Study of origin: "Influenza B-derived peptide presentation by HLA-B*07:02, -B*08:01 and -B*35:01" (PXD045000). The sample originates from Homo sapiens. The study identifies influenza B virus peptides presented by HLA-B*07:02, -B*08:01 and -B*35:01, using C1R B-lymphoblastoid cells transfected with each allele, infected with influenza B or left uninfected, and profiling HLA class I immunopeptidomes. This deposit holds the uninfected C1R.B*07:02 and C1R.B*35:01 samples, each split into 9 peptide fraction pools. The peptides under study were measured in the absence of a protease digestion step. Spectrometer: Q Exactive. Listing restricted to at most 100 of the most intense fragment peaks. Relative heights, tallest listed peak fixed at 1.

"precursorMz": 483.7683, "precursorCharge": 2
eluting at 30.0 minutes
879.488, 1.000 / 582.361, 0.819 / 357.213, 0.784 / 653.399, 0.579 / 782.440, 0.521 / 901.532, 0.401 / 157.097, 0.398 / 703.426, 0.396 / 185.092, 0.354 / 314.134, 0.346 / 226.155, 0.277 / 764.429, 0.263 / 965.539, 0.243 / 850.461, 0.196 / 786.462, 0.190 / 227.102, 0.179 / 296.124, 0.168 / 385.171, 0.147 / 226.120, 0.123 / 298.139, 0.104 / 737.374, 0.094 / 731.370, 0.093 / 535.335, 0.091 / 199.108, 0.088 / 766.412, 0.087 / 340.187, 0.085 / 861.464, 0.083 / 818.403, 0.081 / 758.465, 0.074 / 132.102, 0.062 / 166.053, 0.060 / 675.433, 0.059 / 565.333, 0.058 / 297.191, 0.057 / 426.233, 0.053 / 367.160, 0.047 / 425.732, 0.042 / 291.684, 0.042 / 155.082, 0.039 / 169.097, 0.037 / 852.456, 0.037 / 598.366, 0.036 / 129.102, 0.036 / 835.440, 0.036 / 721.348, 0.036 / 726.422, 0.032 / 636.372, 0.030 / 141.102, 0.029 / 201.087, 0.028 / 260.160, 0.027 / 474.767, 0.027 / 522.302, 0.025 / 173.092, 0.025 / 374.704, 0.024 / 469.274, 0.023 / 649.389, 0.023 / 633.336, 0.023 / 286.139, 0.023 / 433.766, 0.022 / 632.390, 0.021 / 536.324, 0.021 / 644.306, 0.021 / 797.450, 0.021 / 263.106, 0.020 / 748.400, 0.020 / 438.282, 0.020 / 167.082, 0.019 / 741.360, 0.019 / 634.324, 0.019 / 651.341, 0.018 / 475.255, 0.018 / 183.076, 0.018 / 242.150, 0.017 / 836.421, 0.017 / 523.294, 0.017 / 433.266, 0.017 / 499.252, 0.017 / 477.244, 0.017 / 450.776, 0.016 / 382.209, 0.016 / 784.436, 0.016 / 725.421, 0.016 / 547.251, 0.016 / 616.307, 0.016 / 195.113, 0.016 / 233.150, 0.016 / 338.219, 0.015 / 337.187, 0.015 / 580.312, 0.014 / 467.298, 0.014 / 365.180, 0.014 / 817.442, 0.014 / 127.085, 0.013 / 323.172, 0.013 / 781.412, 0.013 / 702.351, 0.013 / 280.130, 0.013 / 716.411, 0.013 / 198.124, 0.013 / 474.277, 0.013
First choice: SPEAPKPQL
Confidence: secure, 99%
Elemental formula: C43H71N11O14
Share of listed intensity explained: 69%
Bonds covered: 7 of 8
Taxon: Homo sapiens
Measured neutral mass: 965.522 Da
Order not fixed by the main ion series: P5-K6
Identified fragments:
  132.102 y1
  141.102 int(AP-CO)
  157.097 a2
  167.082 b2-H2O
  169.097 int(AP)
  173.092 int(EA-CO)
  183.076 int(EA-H2O)
  185.092 b2
  198.124 int(PQ-CO)
  199.108 int(PE-CO)
  201.087 int(EA)
  226.120 int(PQ)
  226.155 int(PK)
  227.102 int(PE)
  242.150 y2-H2O
  260.160 y2
  280.130 int(PEA-H2O)
  286.139 a3
  291.684 y5^2+
  296.124 b3-H2O
  297.191 int(APK)
  298.139 int(PEA)
  314.134 b3
  340.187 y3-NH3
  357.213 y3
  367.160 b4-H2O
  385.171 b4
  426.233 int(EAPK)
  467.298 y4-H2O
  475.255 parent-NH3^2+
  565.333 y5-NH3
  582.361 y5
  636.372 y6-NH3
  653.399 y6
  764.429 y7-H2O
  782.440 y7
  818.403 b8-NH3
  879.488 y8